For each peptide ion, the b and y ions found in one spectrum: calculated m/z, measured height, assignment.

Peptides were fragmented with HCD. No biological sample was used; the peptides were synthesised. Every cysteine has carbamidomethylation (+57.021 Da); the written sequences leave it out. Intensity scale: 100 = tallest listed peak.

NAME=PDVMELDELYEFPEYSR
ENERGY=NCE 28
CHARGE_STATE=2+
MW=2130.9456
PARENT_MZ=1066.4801
213.087	37 [b2]
262.151	8 [y2]
312.155	63 [b3]
425.214	14 [y3]
443.196	22 [b4]
572.238	55 [b5]
651.310	100 [y5]
685.323	28 [b6]
798.378	72 [y6]
800.349	30 [b7]
927.421	57 [y7]
929.392	33 [b8]
1042.476	24 [b9]
1090.484	79 [y8]
1203.568	32 [y9]
1332.611	29 [y10]
1334.582	7 [b11]
1447.638	51 [y11]
1481.651	7 [b12]
1560.722	41 [y12]
1689.764	8 [y13]
END

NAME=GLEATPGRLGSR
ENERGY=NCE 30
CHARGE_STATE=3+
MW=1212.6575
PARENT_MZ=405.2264
171.113	15 [b2]
175.119	6 [y1]
262.151	1 [y2]
300.155	2 [b3]
319.172	2 [y3]
323.193	4 [y6 2+]
371.193	1 [b4]
371.720	27 [y7 2+]
391.711	1 [b8 2+]
422.243	13 [y8 2+]
432.257	3 [y4]
457.762	49 [y9 2+]
522.283	100 [y10 2+]
742.432	2 [y7]
END

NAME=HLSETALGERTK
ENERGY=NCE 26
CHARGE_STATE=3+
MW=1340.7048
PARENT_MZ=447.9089
147.113	8 [y1]
251.150	14 [b2]
284.640	3 [b5 2+]
295.666	5 [y5 2+]
320.158	2 [b6 2+]
352.208	29 [y6 2+]
387.727	2 [y7 2+]
404.262	5 [y3]
438.251	3 [y8 2+]
467.225	10 [b4]
502.772	3 [y9 2+]
533.304	9 [y4]
546.288	18 [y10 2+]
568.273	20 [b5]
590.326	100 [y5]
598.307	2 [b11 2+]
602.830	13 [y11 2+]
639.310	67 [b6]
703.410	31 [y6]
774.447	6 [y7]
END

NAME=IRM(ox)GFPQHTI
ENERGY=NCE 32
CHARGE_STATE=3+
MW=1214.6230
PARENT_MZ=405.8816
132.102	92 [y1]
209.118	10 [b3 2+]
233.150	17 [y2]
237.628	9 [b4 2+]
270.192	28 [b2]
298.164	30 [y5 2+]
370.208	69 [y3]
417.228	14 [b3]
474.249	100 [b4]
595.320	72 [y5]
621.318	24 [b5]
END

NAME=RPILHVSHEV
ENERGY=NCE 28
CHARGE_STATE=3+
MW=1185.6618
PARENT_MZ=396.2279
118.086	23 [y1]
254.161	8 [b2]
309.198	45 [b5 2+]
354.177	10 [y6 2+]
358.732	11 [b6 2+]
367.245	50 [b3]
384.188	19 [y3]
402.248	21 [b7 2+]
470.777	40 [b8 2+]
471.220	25 [y4]
480.329	100 [b4]
515.788	7 [y9 2+]
535.299	20 [b9 2+]
570.288	28 [y5]
617.388	29 [b5]
707.347	18 [y6]
716.457	40 [b6]
803.489	44 [b7]
END

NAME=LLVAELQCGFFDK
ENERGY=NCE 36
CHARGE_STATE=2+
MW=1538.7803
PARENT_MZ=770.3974
147.113	24 [y1]
227.175	100 [b2]
262.140	24 [y2]
326.244	12 [b3]
409.208	23 [y3]
556.277	17 [y4]
613.298	26 [y5]
773.329	32 [y6]
1014.471	24 [y8]
1143.514	15 [y9]
1214.551	35 [y10]
END

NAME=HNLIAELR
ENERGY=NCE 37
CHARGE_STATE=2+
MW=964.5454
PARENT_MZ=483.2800
175.119	36 [y1]
252.109	55 [b2]
288.203	64 [y2]
365.193	13 [b3]
417.246	4 [y3]
478.277	4 [b4]
488.283	26 [y4]
549.314	6 [b5]
601.367	39 [y5]
678.357	5 [b6]
714.451	60 [y6]
828.494	100 [y7]
END

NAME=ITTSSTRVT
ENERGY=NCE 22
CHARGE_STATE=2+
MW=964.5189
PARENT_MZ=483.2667
120.066	16 [y1]
215.139	52 [b2]
376.201	14 [y7 2+]
426.725	6 [y8 2+]
563.315	7 [y5]
650.347	17 [y6]
751.394	100 [y7]
846.468	7 [b8]
852.442	29 [y8]
END

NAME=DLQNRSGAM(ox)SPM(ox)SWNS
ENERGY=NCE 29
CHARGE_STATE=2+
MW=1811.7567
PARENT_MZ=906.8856
220.093	28 [y2]
229.118	10 [b2]
357.177	7 [b3]
406.172	11 [y3]
471.220	3 [b4]
493.204	5 [y4]
495.227	3 [b9 2+]
538.743	6 [b10 2+]
627.321	38 [b5]
640.240	3 [y5]
660.787	17 [b12 2+]
704.303	11 [b13 2+]
714.353	21 [b6]
737.292	57 [y6]
771.374	15 [b7]
792.830	4 [y14 2+]
797.343	8 [b14 2+]
824.324	17 [y7]
842.411	49 [b8]
854.364	4 [b15 2+]
971.360	3 [y8]
989.447	73 [b9]
1042.397	3 [y9]
1076.479	100 [b10]
1320.567	20 [b12]
1407.599	13 [b13]
END

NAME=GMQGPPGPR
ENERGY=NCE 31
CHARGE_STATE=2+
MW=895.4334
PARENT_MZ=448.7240
175.119	5 [y1]
189.069	11 [b2]
213.627	1 [y4 2+]
262.153	16 [y5 2+]
272.172	3 [y2]
290.664	1 [y6 2+]
317.128	4 [b3]
329.193	18 [y3]
354.693	1 [y7 2+]
374.149	4 [b4]
426.246	23 [y4]
523.299	47 [y5]
580.320	100 [y6]
708.379	45 [y7]
END

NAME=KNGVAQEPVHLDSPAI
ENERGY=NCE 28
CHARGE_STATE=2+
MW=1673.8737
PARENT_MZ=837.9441
203.139	6 [y2]
243.145	15 [b2]
300.192	100 [y3]
387.224	32 [y4]
399.235	14 [b4]
470.272	9 [b5]
502.251	5 [y5]
530.780	34 [b10 2+]
587.322	16 [b11 2+]
598.331	13 [b6]
615.335	7 [y6]
644.836	44 [b12 2+]
688.352	54 [b13 2+]
688.364	54 [y13 2+]
727.373	39 [b7]
736.878	22 [b14 2+]
752.394	34 [y7]
772.397	75 [b15 2+]
773.897	5 [y15 2+]
923.495	26 [b9]
948.515	39 [y9]
1060.553	24 [b10]
1077.557	8 [y10]
1173.637	11 [b11]
1205.616	3 [y11]
1276.653	23 [y12]
1288.664	20 [b12]
1375.696	27 [b13]
1375.722	27 [y13]
1432.743	7 [y14]
END

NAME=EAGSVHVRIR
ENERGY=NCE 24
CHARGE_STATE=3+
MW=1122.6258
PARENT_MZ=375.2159
175.119	11 [y1]
201.087	1 [b2]
222.656	2 [y3 2+]
272.190	7 [y4 2+]
288.203	1 [y2]
340.719	29 [y5 2+]
390.254	31 [y6 2+]
433.770	18 [y7 2+]
462.280	100 [y8 2+]
475.264	2 [b9 2+]
497.799	13 [y9 2+]
543.373	1 [y4]
END

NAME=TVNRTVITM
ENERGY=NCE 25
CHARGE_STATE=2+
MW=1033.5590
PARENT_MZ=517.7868
150.058	31 [y1]
201.123	11 [b2]
251.106	77 [y2]
286.661	1 [b5 2+]
315.166	1 [b3]
336.195	6 [b6 2+]
364.190	5 [y3]
392.737	5 [b7 2+]
417.729	2 [y7 2+]
443.261	16 [b8 2+]
463.258	1 [y4]
471.267	2 [b4]
572.315	5 [b5]
671.383	36 [b6]
720.407	1 [y6]
784.468	100 [b7]
834.450	26 [y7]
885.515	29 [b8]
933.519	1 [y8]
END